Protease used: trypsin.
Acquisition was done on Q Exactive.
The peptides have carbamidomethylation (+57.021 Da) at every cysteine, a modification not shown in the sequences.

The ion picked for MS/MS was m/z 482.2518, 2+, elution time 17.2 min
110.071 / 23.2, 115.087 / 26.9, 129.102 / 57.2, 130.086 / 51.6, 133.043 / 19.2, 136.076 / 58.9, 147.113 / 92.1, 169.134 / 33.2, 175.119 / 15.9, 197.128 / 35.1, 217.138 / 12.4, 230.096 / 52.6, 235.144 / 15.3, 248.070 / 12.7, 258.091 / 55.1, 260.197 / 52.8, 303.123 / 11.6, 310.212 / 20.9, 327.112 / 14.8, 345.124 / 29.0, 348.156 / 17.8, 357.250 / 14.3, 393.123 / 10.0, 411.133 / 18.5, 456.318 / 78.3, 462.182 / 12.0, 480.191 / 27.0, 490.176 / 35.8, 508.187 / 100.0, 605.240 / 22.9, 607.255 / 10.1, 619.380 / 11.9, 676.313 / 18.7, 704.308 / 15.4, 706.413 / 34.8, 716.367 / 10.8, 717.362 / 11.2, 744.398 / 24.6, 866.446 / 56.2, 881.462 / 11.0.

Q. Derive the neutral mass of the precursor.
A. 962.489 Da, found by subtracting 1.00728 from the m/z and multiplying the difference by 2.

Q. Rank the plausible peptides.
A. PCSYPVIK - very strong

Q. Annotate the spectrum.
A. 147.113 [y1]; 260.197 [y2]; 456.318 [y4]; 619.380 [y5]; 706.413 [y6]; 866.446 [y7]; 258.091 [b2]; 345.124 [b3]; 508.187 [b4]; 605.240 [b5]; 704.308 [b6]; 129.102 [y1-18]; 130.086 [y1-17]; 327.112 [b3-18]; 490.176 [b4-18]; 230.096 [a2]; 480.191 [a4]; 676.313 [a6]; 169.134 [internal PV-28]; 197.128 [internal PV]; 248.070 [internal CS]; 310.212 [internal PVI]; 348.156 [internal SYP]; 393.123 [internal CSY-18]; 411.133 [internal CSY]; 133.043 [imm. C(cam)]; 136.076 [imm. Y]

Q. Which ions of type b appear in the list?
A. b2, b3, b4, b5 and b6.

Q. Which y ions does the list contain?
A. y1, y2, y4, y5, y6 and y7.